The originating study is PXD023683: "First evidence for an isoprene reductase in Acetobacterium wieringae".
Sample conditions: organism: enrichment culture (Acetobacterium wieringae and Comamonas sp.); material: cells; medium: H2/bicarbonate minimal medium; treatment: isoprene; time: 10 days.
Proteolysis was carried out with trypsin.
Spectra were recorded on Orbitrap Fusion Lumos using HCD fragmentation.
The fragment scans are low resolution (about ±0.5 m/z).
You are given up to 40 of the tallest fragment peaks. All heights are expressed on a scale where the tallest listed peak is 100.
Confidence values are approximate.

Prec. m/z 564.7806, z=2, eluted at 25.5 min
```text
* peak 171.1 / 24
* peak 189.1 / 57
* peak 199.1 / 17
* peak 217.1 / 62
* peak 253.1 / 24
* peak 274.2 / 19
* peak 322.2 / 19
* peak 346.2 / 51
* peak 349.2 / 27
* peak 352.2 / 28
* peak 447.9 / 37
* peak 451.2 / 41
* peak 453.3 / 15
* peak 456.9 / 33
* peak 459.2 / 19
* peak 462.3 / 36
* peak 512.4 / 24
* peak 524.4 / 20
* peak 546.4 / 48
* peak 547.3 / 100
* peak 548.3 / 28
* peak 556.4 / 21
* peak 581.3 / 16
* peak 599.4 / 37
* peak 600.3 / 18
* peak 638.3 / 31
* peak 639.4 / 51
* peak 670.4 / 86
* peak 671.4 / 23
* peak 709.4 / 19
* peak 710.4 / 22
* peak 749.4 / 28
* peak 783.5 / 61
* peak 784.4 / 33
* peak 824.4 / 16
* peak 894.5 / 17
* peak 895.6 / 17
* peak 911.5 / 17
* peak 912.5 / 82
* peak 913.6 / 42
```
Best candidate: SEELAHLSDK
Match confidence: 0.99
Other contenders: n/a
Modified residues: none; Chemical formula: C47H77N13O19; Calculated monoisotopic mass: 1127.5459 Da; Precursor error: +0.7 ppm; Explained intensity: 52%; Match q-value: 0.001; Neutral mass: 1127.547 Da; Residues whose order the peaks leave open: S1-E2, S8-K10
Annotation:
```text
* peak 171.1 / 24 none
* peak 189.1 / 57 a2+
* peak 199.1 / 17 b2-H2O+
* peak 217.1 / 62 b2+
* peak 253.1 / 24 none
* peak 274.2 / 19 none
* peak 322.2 / 19 none
* peak 346.2 / 51 b3+
* peak 349.2 / 27 y3+
* peak 352.2 / 28 none
* peak 447.9 / 37 none
* peak 451.2 / 41 none
* peak 453.3 / 15 none
* peak 456.9 / 33 y8++
* peak 459.2 / 19 b4+
* peak 462.3 / 36 y4+
* peak 512.4 / 24 none
* peak 524.4 / 20 none
* peak 546.4 / 48 none
* peak 547.3 / 100 none
* peak 548.3 / 28 none
* peak 556.4 / 21 none
* peak 581.3 / 16 y5-H2O+
* peak 599.4 / 37 y5+
* peak 600.3 / 18 y5+ isotope
* peak 638.3 / 31 none
* peak 639.4 / 51 none
* peak 670.4 / 86 y6+
* peak 671.4 / 23 y6+ isotope
* peak 709.4 / 19 none
* peak 710.4 / 22 none
* peak 749.4 / 28 none
* peak 783.5 / 61 y7+
* peak 784.4 / 33 y7+ isotope
* peak 824.4 / 16 none
* peak 894.5 / 17 y8-H2O+
* peak 895.6 / 17 none
* peak 911.5 / 17 none
* peak 912.5 / 82 y8+
* peak 913.6 / 42 y8+ isotope
```